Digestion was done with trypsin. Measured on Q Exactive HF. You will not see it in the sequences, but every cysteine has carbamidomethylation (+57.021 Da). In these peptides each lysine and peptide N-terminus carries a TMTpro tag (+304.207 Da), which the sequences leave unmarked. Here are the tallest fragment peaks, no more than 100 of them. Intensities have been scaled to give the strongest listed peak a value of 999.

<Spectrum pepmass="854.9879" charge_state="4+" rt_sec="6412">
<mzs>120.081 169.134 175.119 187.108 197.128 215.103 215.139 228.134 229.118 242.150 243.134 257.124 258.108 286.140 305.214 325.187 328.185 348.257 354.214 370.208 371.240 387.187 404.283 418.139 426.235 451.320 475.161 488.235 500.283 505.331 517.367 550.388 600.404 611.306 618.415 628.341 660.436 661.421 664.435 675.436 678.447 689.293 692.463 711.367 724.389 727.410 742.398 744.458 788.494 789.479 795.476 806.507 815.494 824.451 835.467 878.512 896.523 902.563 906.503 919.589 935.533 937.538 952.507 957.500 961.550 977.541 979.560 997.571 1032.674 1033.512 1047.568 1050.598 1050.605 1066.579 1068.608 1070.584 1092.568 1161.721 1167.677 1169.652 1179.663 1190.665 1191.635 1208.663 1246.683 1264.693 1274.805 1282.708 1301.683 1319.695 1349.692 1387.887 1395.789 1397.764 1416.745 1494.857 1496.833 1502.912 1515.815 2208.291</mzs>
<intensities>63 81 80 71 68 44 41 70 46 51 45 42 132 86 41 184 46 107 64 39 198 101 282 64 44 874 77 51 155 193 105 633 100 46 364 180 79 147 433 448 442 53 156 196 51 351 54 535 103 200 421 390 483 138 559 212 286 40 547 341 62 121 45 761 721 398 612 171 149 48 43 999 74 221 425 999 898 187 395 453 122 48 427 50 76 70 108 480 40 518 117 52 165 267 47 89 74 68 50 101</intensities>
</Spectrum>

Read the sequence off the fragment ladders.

From precursor m/z 854.9879 and charge 4+, the neutral mass comes to 3415.922 Da.

y series, C-terminal residue first, counted from water plus a proton (19.018):
y1 451.320: +432.302 = K(+304.21)
y2 550.388: +99.068 = V
y3 678.447: +128.059 = Q
y4 806.507: +128.060 = Q
y5 919.589: +113.082 = L/I
y6 1032.674: +113.085 = L/I
y7 1161.721: +129.047 = E
y8 1274.805: +113.084 = L/I
y9 1387.887: +113.082 = L/I
y10 1502.912: +115.025 = D
End of the y ladder to MH+: 1914.02 = residues left unassigned

b series | from N-terminus | start H+ (1.007):
b1 404.283: +403.276 = V with the terminal +304.21
b2 505.331: +101.048 = T
b3 618.415: +113.084 = L/I
b4 675.436: +57.021 = G
b5 835.467: +160.031 = C(+57.02)
b6 906.503: +71.036 = A
b7 977.541: +71.038 = A
b8 1092.568: +115.027 = D
b9 1191.635: +99.067 = V
b10 1319.695: +128.060 = Q
b11 1416.745: +97.050 = P
b12 1515.815: +99.070 = V

b 1515.815 plus y 1502.912 differs from the neutral mass plus two protons by 399.21 = residues left unassigned

These steps get as far as VTLGCAADVQPV[gap 399.21]DLLELLQQVK, leaving the gaps open. Any L could be I.

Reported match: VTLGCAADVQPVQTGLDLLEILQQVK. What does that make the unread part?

QTGL accounts for the 399.21 gap (calc. 399.212).
Total: 3415.925 Da calculated, 3415.922 Da from the precursor.

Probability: 0.99
Peak assignments: internal-AAD at 258.108; internal-ADV at 286.140; cleaved tag at 305.214; internal-VQP at 325.187; internal-LQQ at 370.208; internal-TGLD at 387.187; b1 at 404.283; internal-CAAD at 418.139; internal-PVQT at 426.235; y1 at 451.320; b2 at 505.331; y2 at 550.388; b3-H2O at 600.404; b3 at 618.415; y3-H2O at 660.436; y3-NH3 at 661.421; b4 at 675.436; y3 at 678.447; y4-H2O at 788.494; y4-NH3 at 789.479; y4 at 806.507; b5 at 835.467; a6 at 878.512; y5-NH3 at 902.563; b6 at 906.503; y5 at 919.589; b7 at 977.541; y6 at 1032.674; b8 at 1092.568; y7 at 1161.721; b9 at 1191.635; y8 at 1274.805; b10-H2O at 1301.683; b10 at 1319.695; y9 at 1387.887; b11 at 1416.745; y10 at 1502.912; b12 at 1515.815; y17-H2O at 2208.291